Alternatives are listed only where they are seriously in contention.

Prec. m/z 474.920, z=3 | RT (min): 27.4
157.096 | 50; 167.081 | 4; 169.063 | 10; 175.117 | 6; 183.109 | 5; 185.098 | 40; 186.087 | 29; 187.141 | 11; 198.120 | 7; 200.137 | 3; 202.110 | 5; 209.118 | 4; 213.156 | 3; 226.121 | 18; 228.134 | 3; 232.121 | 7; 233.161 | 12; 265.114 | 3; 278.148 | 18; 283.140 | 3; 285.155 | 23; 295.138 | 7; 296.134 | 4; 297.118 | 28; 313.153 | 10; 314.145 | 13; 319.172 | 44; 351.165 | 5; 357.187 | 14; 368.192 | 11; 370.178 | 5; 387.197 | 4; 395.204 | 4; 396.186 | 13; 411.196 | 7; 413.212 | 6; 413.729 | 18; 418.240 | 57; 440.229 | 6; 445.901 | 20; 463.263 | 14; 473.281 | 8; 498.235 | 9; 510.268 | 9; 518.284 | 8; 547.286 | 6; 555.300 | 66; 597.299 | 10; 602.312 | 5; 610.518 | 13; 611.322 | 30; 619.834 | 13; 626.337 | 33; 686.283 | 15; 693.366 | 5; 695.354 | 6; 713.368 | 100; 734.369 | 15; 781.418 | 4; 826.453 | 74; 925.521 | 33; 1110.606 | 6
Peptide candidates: {"SPQGQVLSAHVSGR": 0.99}
Modified residues: none
Formula: C59H99N21O20
Monoisotopic mass: 1421.7375 Da
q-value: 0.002
From protein: AP-2 complex subunit mu (Ap2m1, P84092)
Residues: 186-199
Precursor neutral mass: 1421.738 Da
Order not shown by the fragments: S1-P2, G4-Q5, S12-G13
Fragment annotation:
ion	m/z
a2	157.096
b2-H2O	167.081
y1	175.117
internal QG	186.087
internal QV-CO	200.137
internal PQ	226.121
internal QV	228.134
internal PQG	283.140
a3	285.155
b3-H2O	295.138
internal SAH	296.134
b3	313.153
internal QGQ	314.145
y3	319.172
y7++	357.187
internal SAHV	395.204
internal PQGQ	411.196
internal QGQV	413.212
y8++	413.729
y4	418.240
y9++	463.263
b5	498.235
internal PQGQV	510.268
y10-H2O++	518.284
y11-NH3++	547.286
y5	555.300
b6	597.299
y12-NH3++	611.322
y12++	619.834
y6	626.337
y7-H2O	695.354
y7	713.368
y8	826.453
y9	925.521
y11	1110.606

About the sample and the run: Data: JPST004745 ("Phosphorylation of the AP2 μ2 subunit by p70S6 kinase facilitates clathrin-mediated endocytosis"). The biological source of the sample is Rattus rattus. The proteins had been digested by trypsin. Acquisition was done on LTQ Orbitrap Elite.